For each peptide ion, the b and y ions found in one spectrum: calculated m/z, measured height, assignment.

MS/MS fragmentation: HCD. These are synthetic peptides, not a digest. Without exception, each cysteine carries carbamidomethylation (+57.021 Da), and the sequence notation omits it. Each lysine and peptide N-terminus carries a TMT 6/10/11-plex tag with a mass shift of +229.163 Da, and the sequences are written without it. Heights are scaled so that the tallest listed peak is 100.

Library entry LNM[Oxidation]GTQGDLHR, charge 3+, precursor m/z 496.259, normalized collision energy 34
[156.59,4] [y2++]|[175.12,34] [y1+]|[213.13,7] [y3++]|[270.65,2] [y4++]|[299.16,7] [y5++]|[312.18,17] [y2+]|
[343.25,11] [b1+]|[363.19,5] [y6++]|[413.71,4] [y7++]|[425.26,40] [y3+]|[442.22,3] [y8++]|[457.30,82] [b2+]|
[597.31,100] [y5+]|[604.33,20] [b3+]|[661.35,26] [b4+]|[725.37,63] [y6+]|[762.40,12] [b5+]|[826.42,8] [y7+]|
[883.44,6] [y8+]|[1062.51,2] [b8+]|[1175.59,1] [b9+]

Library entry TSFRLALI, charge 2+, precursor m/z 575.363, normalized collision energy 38
[132.10,21] [y1+]|[245.19,41] [y2+]|[316.22,2] [y3+]|[331.22,29] [b1+]|[361.21,100] [b4++]|[410.26,6] [y7++]|
[417.76,18] [b5++]|[418.25,49] [b2+]|[453.27,61] [b6++]|[509.82,61] [b7++]|[565.32,32] [b3+]|[585.41,5] [y5+]|
[721.42,2] [b4+]|[732.48,9] [y6+]|[819.51,35] [y7+]|[834.50,4] [b5+]|[905.54,6] [b6+]|[1018.62,4] [b7+]

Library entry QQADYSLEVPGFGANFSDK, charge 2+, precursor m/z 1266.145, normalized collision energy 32
[358.23,28] [b1+]|[376.28,81] [y1+]|[486.29,22] [b2+]|[491.30,9] [y2+]|[557.32,19] [b3+]|[578.33,19] [y3+]|
[672.35,66] [b4+]|[725.40,12] [y4+]|[835.41,22] [b5+]|[839.45,12] [y5+]|[922.45,22] [b6+]|[967.50,16] [y7+]|
[1035.53,19] [b7+]|[1114.57,6] [y8+]|[1164.57,66] [b8+]|[1171.59,6] [y9+]|[1263.64,69] [b9+]|[1268.65,100] [y10+]|
[1367.72,9] [y11+]|[1496.76,6] [y12+]

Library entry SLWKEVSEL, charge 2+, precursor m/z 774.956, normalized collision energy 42
[132.10,2] [y1+]|[317.20,84] [b1+]|[348.18,2] [y3+]|[430.29,73] [b2+]|[487.32,35] [b4++]|[551.84,100] [b5++]|
[601.37,29] [b6++]|[616.37,36] [b3+]|[644.89,20] [b7++]|[709.41,15] [b8++]|[933.55,14] [y6+]|[973.62,3] [b4+]|
[1102.67,6] [b5+]|[1119.62,9] [y7+]|[1232.71,6] [y8+]

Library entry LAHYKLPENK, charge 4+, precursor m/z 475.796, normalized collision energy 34
[276.18,65] [b3++]|[343.25,29] [b1+]|[357.71,17] [b4++]|[357.90,91] [b5+++]|[358.71,14] [y4++]|[376.28,39] [y1+]|
[395.59,11] [b6+++]|[414.29,100] [b2+]|[490.32,51] [y2+]|[536.34,55] [b5++]|[551.35,99] [b3+]|[592.88,13] [b6++]|
[593.88,15] [y6++]|[619.36,36] [y3+]|[675.41,10] [y7++]|[714.41,8] [b4+]|[716.41,87] [y4+]|[829.50,5] [y5+]

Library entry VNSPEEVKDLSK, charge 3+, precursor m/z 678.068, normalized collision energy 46
[329.24,100] [b1+]|[376.28,61] [y1+]|[443.28,92] [b2+]|[463.31,59] [y2+]|[524.84,9] [y5++]|[530.31,61] [b3+]|
[574.38,10] [y6++]|[576.39,89] [y3+]|[638.90,8] [y7++]|[671.39,6] [b8++]|[691.42,51] [y4+]|[728.91,28] [b9++]|
[751.95,16] [y9++]|[756.41,36] [b5+]|[795.46,8] [y10++]|[885.45,52] [b6+]|[984.52,20] [b7+]|[1048.68,14] [y5+]

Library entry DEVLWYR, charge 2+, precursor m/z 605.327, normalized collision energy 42
[175.12,75] [y1+]|[338.18,14] [y2+]|[345.20,71] [b1+]|[474.24,84] [b2+]|[524.26,9] [y3+]|[573.31,100] [b3+]|
[637.35,7] [y4+]|[686.39,81] [b4+]|[736.41,13] [y5+]|[865.46,22] [y6+]|[872.47,7] [b5+]|[1035.53,4] [b6+]

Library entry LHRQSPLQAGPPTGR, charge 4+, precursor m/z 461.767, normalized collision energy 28
[175.12,4] [y1+]|[215.62,5] [y4++]|[232.14,1] [y2+]|[264.15,66] [y5++]|[284.51,2] [b5+++]|[292.66,6] [y6++]|
[316.86,4] [b6+++]|[333.19,5] [y3+]|[343.25,1] [b1+]|[354.55,6] [b7+++]|[397.24,57] [b8+++]|[420.92,19] [b9+++]|
[426.26,14] [b5++]|[430.24,94] [y4+]|[439.92,10] [b10+++]|[474.78,3] [b6++]|[527.29,68] [y5+]|[531.32,100] [b7++]|
[584.32,28] [y6+]|[595.35,86] [b8++]|[630.87,18] [b9++]|[655.35,25] [y7+]|[659.38,82] [b10++]|[783.41,2] [y8+]

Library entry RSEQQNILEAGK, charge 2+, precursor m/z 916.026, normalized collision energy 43
[376.28,61] [y1+]|[386.27,74] [b1+]|[433.30,59] [y2+]|[473.30,17] [b2+]|[486.76,37] [b6++]|[504.33,76] [y3+]|
[602.35,98] [b3+]|[633.38,24] [y4+]|[730.40,100] [b4+]|[746.46,20] [y5+]|[858.46,41] [b5+]|[972.51,46] [b6+]|
[1327.72,20] [b9+]

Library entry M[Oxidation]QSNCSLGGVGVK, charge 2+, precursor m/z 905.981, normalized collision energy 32
[376.28,100] [y1+]|[377.21,21] [b1+]|[475.34,16] [y2+]|[505.26,11] [b2+]|[532.37,94] [y3+]|[592.30,7] [b3+]|
[631.43,17] [y4+]|[688.46,30] [y5+]|[706.34,7] [b4+]|[717.88,1] [y12++]|[745.48,71] [y6+]|[858.56,25] [y7+]|
[866.37,7] [b5+]|[945.59,26] [y8+]|[953.40,8] [b6+]|[1066.49,9] [b7+]|[1105.62,20] [y9+]|[1123.51,7] [b8+]|
[1180.53,8] [b9+]|[1219.67,16] [y10+]|[1279.60,12] [b10+]|[1306.70,22] [y11+]|[1336.62,7] [b11+]|[1434.76,20] [y12+]

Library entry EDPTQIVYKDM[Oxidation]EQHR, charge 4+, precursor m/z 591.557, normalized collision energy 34
[175.12,26] [y1+]|[312.18,4] [y2+]|[358.66,1] [y5++]|[359.21,9] [b1+]|[416.17,1] [y6++]|[440.24,9] [y3+]|
[451.23,6] [y8+++]|[474.24,100] [b2+]|[484.25,6] [y9+++]|[569.28,4] [y4+]|[571.29,20] [b3+]|[594.80,16] [y7++]|
[598.31,1] [y12+++]|[672.34,22] [b4+]|[676.33,51] [y8++]|[716.31,5] [y5+]|[725.87,50] [y9++]|[782.41,28] [y10++]|
[800.40,42] [b5+]|[824.45,2] [b10++]|[831.34,2] [y6+]|[846.44,10] [y11++]|[913.48,7] [b6+]

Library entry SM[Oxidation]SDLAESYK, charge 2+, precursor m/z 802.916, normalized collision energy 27
[317.20,27] [b1+]|[376.28,58] [y1+]|[464.24,14] [b2+]|[539.34,27] [y2+]|[551.27,10] [b3+]|[626.37,76] [y3+]|
[666.30,100] [b4+]|[755.41,37] [y4+]|[779.38,23] [b5+]|[826.45,37] [y5+]|[850.42,18] [b6+]|[939.53,91] [y6+]|
[979.46,34] [b7+]|[1054.56,6] [y7+]|[1066.49,8] [b8+]|[1141.59,11] [y8+]|[1229.56,8] [b9+]

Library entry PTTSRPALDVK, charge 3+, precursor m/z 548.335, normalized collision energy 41
[327.22,1] [b1+]|[376.28,54] [y1+]|[386.73,26] [b5++]|[428.27,17] [b2+]|[435.26,3] [b6++]|[436.28,4] [y6++]|
[470.77,3] [b7++]|[475.34,100] [y2+]|[514.33,5] [y7++]|[529.32,23] [b3+]|[557.84,4] [y8++]|[584.83,65] [b9++]|
[590.37,46] [y3+]|[608.37,6] [y9++]|[616.35,16] [b4+]|[658.89,7] [y10++]|[703.46,23] [y4+]|[772.45,3] [b5+]|
[774.49,13] [y5+]|[869.50,2] [b6+]|[871.55,49] [y6+]|[1168.65,7] [b9+]|[1267.72,2] [b10+]

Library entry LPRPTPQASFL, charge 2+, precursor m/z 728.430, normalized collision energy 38
[132.10,6] [y1+]|[279.17,35] [y2+]|[343.25,68] [b1+]|[397.76,8] [b5++]|[440.31,2] [b2+]|[446.28,3] [b6++]|
[510.31,44] [b7++]|[545.83,42] [b8++]|[589.35,100] [b9++]|[596.41,10] [b3+]|[662.35,16] [y6+]|[662.88,38] [b10++]|
[794.51,6] [b5+]|[860.45,4] [y8+]|[891.56,2] [b6+]|[1019.62,8] [b7+]|[1090.66,7] [b8+]|[1113.61,58] [y10+]|
[1177.69,14] [b9+]|[1324.76,2] [b10+]